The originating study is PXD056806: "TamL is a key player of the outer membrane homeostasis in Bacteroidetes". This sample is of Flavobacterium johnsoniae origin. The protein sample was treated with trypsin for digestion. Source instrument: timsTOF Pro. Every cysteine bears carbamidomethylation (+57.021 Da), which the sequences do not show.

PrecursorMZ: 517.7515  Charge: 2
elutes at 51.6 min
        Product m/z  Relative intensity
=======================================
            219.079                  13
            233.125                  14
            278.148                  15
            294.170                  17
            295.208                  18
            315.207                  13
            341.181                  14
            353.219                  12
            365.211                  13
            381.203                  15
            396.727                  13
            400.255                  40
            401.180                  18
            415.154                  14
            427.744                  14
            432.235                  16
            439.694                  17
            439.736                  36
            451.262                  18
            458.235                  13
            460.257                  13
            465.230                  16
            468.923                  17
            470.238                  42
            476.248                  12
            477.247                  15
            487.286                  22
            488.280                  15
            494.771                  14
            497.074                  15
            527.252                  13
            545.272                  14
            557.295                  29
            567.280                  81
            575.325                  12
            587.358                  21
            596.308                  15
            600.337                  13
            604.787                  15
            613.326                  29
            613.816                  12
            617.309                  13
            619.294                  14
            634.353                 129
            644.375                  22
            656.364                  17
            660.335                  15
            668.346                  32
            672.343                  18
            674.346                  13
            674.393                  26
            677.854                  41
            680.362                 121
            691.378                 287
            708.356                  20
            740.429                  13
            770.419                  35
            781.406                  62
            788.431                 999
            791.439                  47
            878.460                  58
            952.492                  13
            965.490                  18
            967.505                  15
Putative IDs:
* DMPGFSVGPK, high, 99%
PTMs: none | Calculated monoisotopic mass: 1033.4903 Da | Error: -1.8 ppm | Cleavages seen: 5 of 9 | From protein: Cyclohex-1-ene-1-carbonyl-CoA dehydrogenase (SAMN05444388_103441, A0A1M5LF86) | Location: 189-198 | Organism: Flavobacterium johnsoniae | Measured neutral mass: 1033.488 Da
Matched peaks:
y4 400.255
y5 +S 487.286
y6 +F 634.353
y7 +G 691.378
y8 +P 788.431
y7-NH3 674.346
y8-H2O 770.419
a2 219.079
int. SVGP 341.181
int. PGFSVG 545.272